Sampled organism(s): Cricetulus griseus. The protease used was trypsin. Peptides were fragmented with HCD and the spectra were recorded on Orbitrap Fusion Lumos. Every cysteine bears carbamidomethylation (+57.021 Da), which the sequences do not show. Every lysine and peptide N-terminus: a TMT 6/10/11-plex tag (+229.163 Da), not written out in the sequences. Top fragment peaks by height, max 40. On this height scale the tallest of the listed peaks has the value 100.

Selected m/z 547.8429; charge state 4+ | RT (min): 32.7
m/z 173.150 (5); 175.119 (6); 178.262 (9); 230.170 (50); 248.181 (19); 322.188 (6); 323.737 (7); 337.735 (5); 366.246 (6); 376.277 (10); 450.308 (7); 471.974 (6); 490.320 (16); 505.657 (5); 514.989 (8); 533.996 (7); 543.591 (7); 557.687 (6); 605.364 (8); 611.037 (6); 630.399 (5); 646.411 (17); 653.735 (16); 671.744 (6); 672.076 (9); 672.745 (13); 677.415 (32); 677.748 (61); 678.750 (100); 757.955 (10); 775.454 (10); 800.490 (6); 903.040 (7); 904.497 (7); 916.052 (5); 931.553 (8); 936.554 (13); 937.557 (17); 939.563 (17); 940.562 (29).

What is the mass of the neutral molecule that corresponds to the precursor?
With 1.00728 as the proton mass, (m/z − 1.00728) × 4 = 2187.342 Da.

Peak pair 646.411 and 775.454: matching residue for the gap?
The match is glutamate (E): gap 129.043, residue mass 129.043.

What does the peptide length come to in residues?
12 residues.

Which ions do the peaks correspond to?
y1	376.28
y2	490.32
y4	646.41
y5	775.45
y6	904.50
y10^2+	757.96
b2^2+	337.74
b3^2+	366.25
b7^3+	471.97
b8^3+	514.99
b9^2+	800.49
b9^3+	534.00
p-17^4+	543.59
intact tag	230.17

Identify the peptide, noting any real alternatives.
{"SKGPVKEEGVNK": "near certain, 99%"}